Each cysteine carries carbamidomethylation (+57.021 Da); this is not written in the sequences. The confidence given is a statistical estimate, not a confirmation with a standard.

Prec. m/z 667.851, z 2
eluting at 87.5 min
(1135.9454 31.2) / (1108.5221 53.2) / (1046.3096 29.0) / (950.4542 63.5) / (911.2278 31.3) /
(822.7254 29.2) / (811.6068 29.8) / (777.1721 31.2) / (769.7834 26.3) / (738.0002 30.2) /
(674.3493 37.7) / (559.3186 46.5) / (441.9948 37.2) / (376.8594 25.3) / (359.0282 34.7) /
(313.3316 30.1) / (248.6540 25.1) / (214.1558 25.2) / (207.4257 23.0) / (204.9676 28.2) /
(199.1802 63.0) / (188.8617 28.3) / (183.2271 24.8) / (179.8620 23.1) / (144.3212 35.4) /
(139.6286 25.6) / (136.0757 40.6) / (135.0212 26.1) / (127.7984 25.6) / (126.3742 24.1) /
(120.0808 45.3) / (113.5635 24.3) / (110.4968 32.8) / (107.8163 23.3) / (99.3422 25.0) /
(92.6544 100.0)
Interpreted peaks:
559.3186	y5
674.3493	y6 +N[Deamidated]
950.4542	y8 +FE
1108.5221	y10 +SA
199.1802	a2
120.0808	Imm-F
Proposed sequence: LISAFEN[Deamidated]GDIVR
Posterior probability: 80%

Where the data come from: Source species: Sparus aurata. Proteolysis was carried out with trypsin. The spectra were recorded on Q Exactive.